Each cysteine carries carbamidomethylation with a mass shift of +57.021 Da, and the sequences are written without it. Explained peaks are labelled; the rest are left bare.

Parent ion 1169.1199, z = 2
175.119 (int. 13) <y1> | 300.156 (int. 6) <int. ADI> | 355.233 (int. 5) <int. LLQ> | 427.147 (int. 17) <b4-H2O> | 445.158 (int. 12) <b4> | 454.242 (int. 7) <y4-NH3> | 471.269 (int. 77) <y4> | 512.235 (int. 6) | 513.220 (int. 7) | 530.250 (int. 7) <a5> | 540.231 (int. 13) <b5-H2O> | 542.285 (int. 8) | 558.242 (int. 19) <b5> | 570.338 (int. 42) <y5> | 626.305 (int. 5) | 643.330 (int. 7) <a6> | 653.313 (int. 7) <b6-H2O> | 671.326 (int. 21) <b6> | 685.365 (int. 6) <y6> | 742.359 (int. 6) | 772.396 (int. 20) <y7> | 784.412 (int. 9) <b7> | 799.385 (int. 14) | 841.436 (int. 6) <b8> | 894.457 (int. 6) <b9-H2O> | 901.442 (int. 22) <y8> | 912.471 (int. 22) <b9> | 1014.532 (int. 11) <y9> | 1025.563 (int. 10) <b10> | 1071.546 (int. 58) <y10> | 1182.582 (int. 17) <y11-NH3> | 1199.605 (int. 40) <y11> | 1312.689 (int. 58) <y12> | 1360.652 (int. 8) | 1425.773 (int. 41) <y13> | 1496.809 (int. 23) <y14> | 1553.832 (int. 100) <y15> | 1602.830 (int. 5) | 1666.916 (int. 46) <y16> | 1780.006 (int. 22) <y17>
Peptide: EEADILLGALLQGLESDVPAQR
Reliability: 99%
Modified residues: none
Formula: C101H169N27O36
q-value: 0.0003
Protein match: RsbT co-antagonist protein RsbRA (rsbRA, A0ABY3ZD38)
Location: 48-69
Taxon: Streptomyces rimosus

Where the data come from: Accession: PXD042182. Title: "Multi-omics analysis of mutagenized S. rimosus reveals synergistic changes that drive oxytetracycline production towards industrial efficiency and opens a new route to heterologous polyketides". This sample is of Streptomyces rimosus subsp. rimosus origin. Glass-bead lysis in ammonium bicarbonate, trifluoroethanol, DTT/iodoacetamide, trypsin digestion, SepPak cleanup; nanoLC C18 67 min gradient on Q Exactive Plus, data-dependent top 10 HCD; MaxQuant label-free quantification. Recorded for this sample: material: cells. The digestion used trypsin. Processing: isotope clusters collapsed and converted to charge 1; other peaks left as measured.